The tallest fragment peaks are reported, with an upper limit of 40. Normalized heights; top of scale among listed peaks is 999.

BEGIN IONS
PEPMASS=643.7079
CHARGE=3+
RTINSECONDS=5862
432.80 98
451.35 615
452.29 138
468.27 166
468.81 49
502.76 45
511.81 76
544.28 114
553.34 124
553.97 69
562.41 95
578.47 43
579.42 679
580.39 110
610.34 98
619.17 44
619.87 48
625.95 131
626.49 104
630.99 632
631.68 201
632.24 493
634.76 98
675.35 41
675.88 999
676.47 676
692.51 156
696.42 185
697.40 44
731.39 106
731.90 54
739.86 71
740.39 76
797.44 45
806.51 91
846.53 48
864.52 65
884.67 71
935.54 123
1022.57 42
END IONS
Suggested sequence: (tmtpro)-FPFPAASTNLQK(tmtpro) (99%)
Mods: a TMTpro tag on the N-terminus and a TMTpro tag on K12 | Molecular formula: C78[13C]14H143N17[15N]4O23 | Calculated mass: 1928.1017 Da | Mass error: +0.1 ppm | Explained intensity: 54% | Backbone bonds with an ion: 8 of 11 | Protein match: Nonsense-mediated mRNA decay factor SMG7 (SMG7, Q92540) | Organism: Homo sapiens | Order taken from the database: F1-F3, P4-A5
Peak assignments:
432.80 → b5^2
451.35 → y1
468.27 → b6^2
502.76 → b7-H2O^2
511.81 → b7^2
553.34 → b8-H2O^2
562.41 → b8^2 or y2-NH3
579.42 → y2
580.39 → y2 iso1
610.34 → b9-H2O^2
675.88 → b10^2
692.51 → y3
696.42 → b3
697.40 → b3 iso1
806.51 → y4
846.53 → b5-H2O
864.52 → b5
935.54 → b6
1022.57 → b7

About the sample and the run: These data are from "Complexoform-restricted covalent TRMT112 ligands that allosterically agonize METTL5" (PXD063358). Source species: Homo sapiens. Sample conditions: strain: Ramos; material: cells; extract: streptavidin enrichment of probe-labelled proteins (protein-directed ABPP); method: TMT multiplex, MS3, Orbitrap; multiplexed conditions: DMSO or competitors FWG-1A, FWG-1B, FWG-2A, FWG-2B (50 µM, 3 h) followed by alkyne probes FWG-3A, FWG-3B, FWG-4A, FWG-4B (10 µM, 1 h); fraction: 01. The peptides come from proteins digested with trypsin. Dissociation method: CID. Low-resolution MS/MS; allow 0.5 m/z on fragment masses.